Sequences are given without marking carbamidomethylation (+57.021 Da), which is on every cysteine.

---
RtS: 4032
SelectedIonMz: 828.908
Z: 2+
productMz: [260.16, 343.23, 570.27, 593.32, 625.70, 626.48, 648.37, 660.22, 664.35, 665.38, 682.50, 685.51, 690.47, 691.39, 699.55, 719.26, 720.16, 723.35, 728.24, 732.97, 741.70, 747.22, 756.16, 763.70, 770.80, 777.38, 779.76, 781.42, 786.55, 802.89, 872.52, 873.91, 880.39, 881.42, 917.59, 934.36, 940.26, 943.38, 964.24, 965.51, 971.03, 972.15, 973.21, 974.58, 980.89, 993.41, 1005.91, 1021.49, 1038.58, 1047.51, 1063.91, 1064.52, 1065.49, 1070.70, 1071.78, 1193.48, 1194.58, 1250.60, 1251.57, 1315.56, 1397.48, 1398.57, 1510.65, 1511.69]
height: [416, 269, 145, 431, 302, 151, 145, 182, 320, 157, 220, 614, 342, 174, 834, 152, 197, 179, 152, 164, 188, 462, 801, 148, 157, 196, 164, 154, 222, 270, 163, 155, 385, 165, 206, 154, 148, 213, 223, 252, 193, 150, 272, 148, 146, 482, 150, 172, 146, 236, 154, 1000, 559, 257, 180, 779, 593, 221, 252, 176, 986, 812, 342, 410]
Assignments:
260.16  y2 +LQ
593.32  y5 +EGF
664.35  y6 +A
777.38  y7 +L
1047.51  y9 +NR
1194.58  y10 +F
880.39  b7
993.41  b8 +L
1064.52  b9 +A
1193.48  b10 +E
1250.60  b11 +G
625.70  b11(2+)
1397.48  b12 +F
699.55  b12(2+)
1510.65  b13 +L
665.38  y6 M+1
881.42  b7 M+1
1065.49  b9 M+1
1398.57  b12 M+1
Peptide: FADEFNRLAEGFLQ, 0.99
Mods: none
Intensity explained: 48%
Backbone bonds with an ion: 9 of 13
Protein: Biphenyl hydrolase like (BPHL, F1MFG7)
Position in protein: 290-303
Neutral mass: 1655.801 Da
Order taken from the database: F1-E4, N6-R7

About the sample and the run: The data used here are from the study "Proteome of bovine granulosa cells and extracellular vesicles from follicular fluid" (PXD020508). The sample was prepared from Bos taurus. Sample conditions: material: granulosa cells; setting: small antral follicles 3-6 mm; extract: SDS-PAGE 10 bands, in-gel trypsin digest. The digestion used trypsin. The spectra were recorded on LTQ Orbitrap Velos. Low-resolution MS/MS; allow 0.5 m/z on fragment masses.